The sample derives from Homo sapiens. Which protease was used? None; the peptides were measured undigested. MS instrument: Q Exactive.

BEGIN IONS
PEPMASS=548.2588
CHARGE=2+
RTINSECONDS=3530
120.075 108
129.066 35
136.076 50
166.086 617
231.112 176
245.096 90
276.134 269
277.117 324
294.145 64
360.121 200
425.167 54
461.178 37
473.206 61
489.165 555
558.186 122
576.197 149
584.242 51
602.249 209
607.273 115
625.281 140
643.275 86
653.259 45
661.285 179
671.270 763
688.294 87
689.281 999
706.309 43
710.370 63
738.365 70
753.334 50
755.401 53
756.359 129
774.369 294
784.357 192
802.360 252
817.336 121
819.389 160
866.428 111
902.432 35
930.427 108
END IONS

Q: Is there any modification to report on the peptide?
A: Yes, record oxidation on M3.

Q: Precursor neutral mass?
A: 1094.503 Da, where the mass equals 2 times (m/z − 1.00728).

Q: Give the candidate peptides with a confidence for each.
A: IPM(ox)DESLQF
Probability correct: 0.98

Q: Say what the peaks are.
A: {"y1+": 166.086, "internal PM(ox)": 245.096, "y2-H2O+": 276.134, "y2-NH3+": 277.117, "y2+": 294.145, "internal PM(ox)D": 360.121, "b4+": 473.206, "internal PM(ox)DE": 489.165, "internal PM(ox)DES": 576.197, "b5-H2O+": 584.242, "b5+": 602.249, "b6-CH4SO+": 625.281, "a6+": 661.285, "b6-H2O+": 671.270, "b6+": 689.281, "b7-CH4SO+": 738.365, "a7+": 774.369, "b7-H2O+": 784.357, "b7+": 802.360, "b8-CH4SO+": 866.428, "a8+": 902.432, "b8+": 930.427}

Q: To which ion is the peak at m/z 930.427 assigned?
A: m/z 930.427 is b8+: the first 8 residues (IPMDESLQ), charge 1+.

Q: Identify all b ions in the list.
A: b4, b5, b6, b7 and b8.

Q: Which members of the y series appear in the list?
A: y1 and y2.

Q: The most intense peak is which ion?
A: m/z 689.281 is due to b6+, that is, the first 6 residues (IPMDES), charge 1+.